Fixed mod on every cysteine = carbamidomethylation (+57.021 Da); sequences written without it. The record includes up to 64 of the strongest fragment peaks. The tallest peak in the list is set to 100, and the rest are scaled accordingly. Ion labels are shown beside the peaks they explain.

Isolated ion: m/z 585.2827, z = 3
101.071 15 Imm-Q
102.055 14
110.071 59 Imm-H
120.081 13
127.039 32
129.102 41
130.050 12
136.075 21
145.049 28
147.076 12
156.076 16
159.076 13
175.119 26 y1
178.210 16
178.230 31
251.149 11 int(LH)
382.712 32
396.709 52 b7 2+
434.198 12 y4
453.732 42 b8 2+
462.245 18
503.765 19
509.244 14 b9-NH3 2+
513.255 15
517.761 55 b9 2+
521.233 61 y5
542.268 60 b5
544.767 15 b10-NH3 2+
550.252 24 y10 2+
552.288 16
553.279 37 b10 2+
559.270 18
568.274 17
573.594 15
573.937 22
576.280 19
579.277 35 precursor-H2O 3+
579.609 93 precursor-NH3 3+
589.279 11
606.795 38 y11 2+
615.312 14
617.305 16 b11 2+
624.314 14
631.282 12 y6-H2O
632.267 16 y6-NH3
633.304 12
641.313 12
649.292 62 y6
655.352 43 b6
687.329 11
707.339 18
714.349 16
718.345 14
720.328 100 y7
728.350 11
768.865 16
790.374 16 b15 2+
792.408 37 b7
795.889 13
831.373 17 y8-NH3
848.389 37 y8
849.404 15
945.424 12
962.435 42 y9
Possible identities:
* NGVRDLHNQAQSSGDR (99%)
PTMs: none
Molecular formula: C68H112N28O27
Theoretical neutral mass: 1752.8252 Da
Matched intensity: 62%
Precursor neutral mass: 1752.826 Da
Order taken from the database: N1-D5, S13-D15

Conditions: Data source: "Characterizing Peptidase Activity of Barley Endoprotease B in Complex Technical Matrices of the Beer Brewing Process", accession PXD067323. The study's record names Hordeum vulgare subsp. vulgare and Komagataella phaffii. The study characterises the cleavage specificity of recombinant barley endoprotease B, secreted by Komagataella phaffii, in four brewing matrices (raw barley, malt, wort and beer). Matrix extracts were incubated in triplicate with the enzyme or with water as a reference. Released peptides were analysed by peptidomics to derive cleavage motifs and gluten peptide hydrolysis. Proteolytic digestion was not part of the sample preparation. Spectra were recorded on Orbitrap Fusion Lumos using HCD fragmentation.